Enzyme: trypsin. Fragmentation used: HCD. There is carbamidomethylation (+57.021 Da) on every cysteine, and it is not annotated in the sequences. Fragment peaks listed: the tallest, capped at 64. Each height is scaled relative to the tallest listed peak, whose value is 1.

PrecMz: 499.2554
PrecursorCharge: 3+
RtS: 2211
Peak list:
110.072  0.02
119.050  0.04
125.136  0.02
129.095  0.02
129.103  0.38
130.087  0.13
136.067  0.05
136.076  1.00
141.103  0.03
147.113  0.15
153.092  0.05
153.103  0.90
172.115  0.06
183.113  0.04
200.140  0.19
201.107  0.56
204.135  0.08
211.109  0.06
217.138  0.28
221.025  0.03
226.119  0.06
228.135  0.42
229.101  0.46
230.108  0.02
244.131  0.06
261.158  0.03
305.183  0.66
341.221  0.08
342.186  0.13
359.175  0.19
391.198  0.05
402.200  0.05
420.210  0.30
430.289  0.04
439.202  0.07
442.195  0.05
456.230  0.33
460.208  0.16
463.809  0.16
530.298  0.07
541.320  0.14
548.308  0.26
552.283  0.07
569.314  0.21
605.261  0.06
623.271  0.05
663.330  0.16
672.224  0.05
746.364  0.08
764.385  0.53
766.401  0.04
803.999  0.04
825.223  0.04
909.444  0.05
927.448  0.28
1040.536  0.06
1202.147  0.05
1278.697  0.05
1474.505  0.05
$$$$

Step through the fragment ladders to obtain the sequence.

The precursor is at m/z 499.2554, its charge is 3+, and its neutral mass is 1494.744 Da.

Series: y; read from: C-terminus; start: water plus a proton (19.018):
y1 147.113: +128.095 = K
y2 204.135: +57.022 = G
y3 305.183: +101.048 = T
y4 420.210: +115.027 = D
y5 548.308: +128.098 = K
y6 663.330: +115.022 = D
y7 764.385: +101.055 = T
y8 927.448: +163.063 = Y
y9 1040.536: +113.088 = L/I
The last y ion falls 455.22 short of MH+, which corresponds to residues left unassigned

From the N-terminus, the b series, with one proton (1.007) as its origin:
b2 229.101: +228.094 = possibly D + L/I, or E + V, or M + P, or N + N
b3 342.186: +113.085 = L/I
b4 456.230: +114.044 = N
b5 569.314: +113.084 = L/I

From these steps alone: <228.094>LNLYTDKDTGK. L = Leu or Ile.

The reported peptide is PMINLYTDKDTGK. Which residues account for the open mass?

228.094: PM, 228.093 by calculation
Total: 1494.739 Da calculated, 1494.744 Da from the precursor.

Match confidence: 99%
Identified fragments: 147.113: y_1; 204.135: y_2; 305.183: y_3; 153.092: y_3(2+); 420.210: y_4; 548.308: y_5; 663.330: y_6; 764.385: y_7; 927.448: y_8; 1040.536: y_9; 229.101: b_2; 342.186: b_3; 456.230: b_4; 569.314: b_5; 129.103: y_1-H2O; 130.087: y_1-NH3; 402.200: y_4-H2O; 530.298: y_5-H2O; 746.364: y_7-H2O; 909.444: y_8-H2O; 439.202: b_4-NH3; 552.283: b_5-NH3; 201.107: a_2; 541.320: a_5; 200.140: IN-CO internal; 228.135: IN internal; 244.131: DK internal; 341.221: INL internal; 359.175: MIN internal; 391.198: NLY internal; 460.208: TDKD internal; 136.076: immonium Y